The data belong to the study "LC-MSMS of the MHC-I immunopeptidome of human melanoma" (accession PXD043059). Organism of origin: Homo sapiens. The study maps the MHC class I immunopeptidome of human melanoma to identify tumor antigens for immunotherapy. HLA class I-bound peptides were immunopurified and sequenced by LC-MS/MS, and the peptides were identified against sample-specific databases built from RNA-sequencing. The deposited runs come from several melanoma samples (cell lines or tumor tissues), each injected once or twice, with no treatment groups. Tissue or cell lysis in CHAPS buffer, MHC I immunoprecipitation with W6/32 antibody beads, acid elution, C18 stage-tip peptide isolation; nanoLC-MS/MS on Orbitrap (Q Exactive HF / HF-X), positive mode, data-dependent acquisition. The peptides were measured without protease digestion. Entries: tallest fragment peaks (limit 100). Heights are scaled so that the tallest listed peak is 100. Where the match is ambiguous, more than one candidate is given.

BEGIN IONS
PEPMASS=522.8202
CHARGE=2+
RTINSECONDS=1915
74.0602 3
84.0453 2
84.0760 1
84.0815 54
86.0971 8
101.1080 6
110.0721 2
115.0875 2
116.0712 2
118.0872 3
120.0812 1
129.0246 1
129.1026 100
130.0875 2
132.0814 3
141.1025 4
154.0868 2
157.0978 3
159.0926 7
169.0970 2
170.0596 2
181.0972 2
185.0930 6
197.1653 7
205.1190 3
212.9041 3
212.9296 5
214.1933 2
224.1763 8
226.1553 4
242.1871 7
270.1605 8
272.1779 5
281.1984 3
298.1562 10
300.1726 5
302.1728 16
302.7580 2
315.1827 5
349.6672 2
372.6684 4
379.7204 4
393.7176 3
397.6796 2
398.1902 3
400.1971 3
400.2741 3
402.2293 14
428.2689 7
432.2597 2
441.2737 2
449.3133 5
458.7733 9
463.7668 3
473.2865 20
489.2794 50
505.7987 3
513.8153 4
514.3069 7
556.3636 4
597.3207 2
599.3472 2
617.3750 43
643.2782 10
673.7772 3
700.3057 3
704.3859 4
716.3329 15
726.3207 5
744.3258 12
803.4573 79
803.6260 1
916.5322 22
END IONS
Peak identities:
- y1 +V, 118.09
- y2 +S, 205.12
- y4 +AR, 432.26
- y5 +G, 489.28
- y6 +K, 617.38
- y7 +W, 803.46
- y7²⁺, 402.23
- y8 +L, 916.53
- y8²⁺, 458.77
- b2 +KL, 242.19
- b3 +W, 428.27
- b4 +K, 556.36
- y7-NH3²⁺, 393.72
- b2-H2O, 224.18
- a1, 101.11
- a2, 214.19
- a3, 400.27
- prec-H2O²⁺, 513.82
- prec-NH3²⁺, 514.31
- internal LW-CO, 272.18
- internal LW, 300.17
- internal WK, 315.18
- K-NH3 immonium, 84.08
- L/I immonium, 86.10
- W immonium, 159.09
Plausible peptides:
#1 KLWKGARSV	99%
Mods: none
Monoisotopic mass: 1043.6240 Da
Intensity explained: 54%
Bonds covered: 7 of 8
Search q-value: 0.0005
Taxon: Homo sapiens